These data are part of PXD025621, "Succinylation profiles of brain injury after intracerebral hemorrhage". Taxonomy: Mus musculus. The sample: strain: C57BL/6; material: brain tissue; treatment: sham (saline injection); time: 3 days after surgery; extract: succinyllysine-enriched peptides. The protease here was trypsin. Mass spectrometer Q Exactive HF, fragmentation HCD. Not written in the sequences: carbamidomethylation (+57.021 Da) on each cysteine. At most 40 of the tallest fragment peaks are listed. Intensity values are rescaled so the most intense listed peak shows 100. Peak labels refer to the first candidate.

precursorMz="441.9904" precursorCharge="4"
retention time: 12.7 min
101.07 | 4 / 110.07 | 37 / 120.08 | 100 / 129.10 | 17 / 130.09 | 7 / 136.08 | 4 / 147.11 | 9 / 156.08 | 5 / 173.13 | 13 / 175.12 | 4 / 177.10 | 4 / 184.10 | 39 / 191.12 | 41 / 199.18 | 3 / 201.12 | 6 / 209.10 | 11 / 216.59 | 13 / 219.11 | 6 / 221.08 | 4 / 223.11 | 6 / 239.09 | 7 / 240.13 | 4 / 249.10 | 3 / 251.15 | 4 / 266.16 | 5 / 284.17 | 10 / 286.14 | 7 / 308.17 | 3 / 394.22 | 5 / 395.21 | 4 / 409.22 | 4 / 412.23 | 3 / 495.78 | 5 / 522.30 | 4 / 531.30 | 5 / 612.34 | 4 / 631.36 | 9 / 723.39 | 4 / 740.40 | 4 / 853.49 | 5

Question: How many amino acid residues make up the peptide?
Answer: 15 residues long.

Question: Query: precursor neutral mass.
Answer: 1763.932 Da; that is (m/z − 1.00728) times 4.

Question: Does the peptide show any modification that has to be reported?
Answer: Yes, it has succinylation on K4.

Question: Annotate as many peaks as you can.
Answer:
Q immonium: 101.07
H immonium: 110.07
F immonium: 120.08
y1-18: 129.10
y1-17: 130.09
y1: 147.11
TV-28 internal: 173.13
a2: 191.12
TV internal: 201.12
AH internal: 209.10
b2: 219.11
HI internal: 251.15
y2-18: 266.16
y2: 284.17
GK(succ) internal: 286.14
VAH internal: 308.17
y3-18: 394.22
y3-17: 395.21
TVAH internal: 409.22
y3: 412.23
y8(2+): 495.78
y9-18(2+): 522.30
y9(2+): 531.30
y5: 612.34
y11(2+): 631.36
y6-17: 723.39
y6: 740.40
y7: 853.49

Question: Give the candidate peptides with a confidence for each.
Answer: AFGK(succ)TVAHIQTVQHK (confident)

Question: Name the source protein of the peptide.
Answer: Long-chain specific acyl-CoA dehydrogenase, mitochondrial (Acadl, P51174), residues 319 to 333.

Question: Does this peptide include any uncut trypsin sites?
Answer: No missed cleavages.

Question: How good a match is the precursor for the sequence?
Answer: Compared with the calculated m/z (441.9902), the error amounts to +0.4 ppm.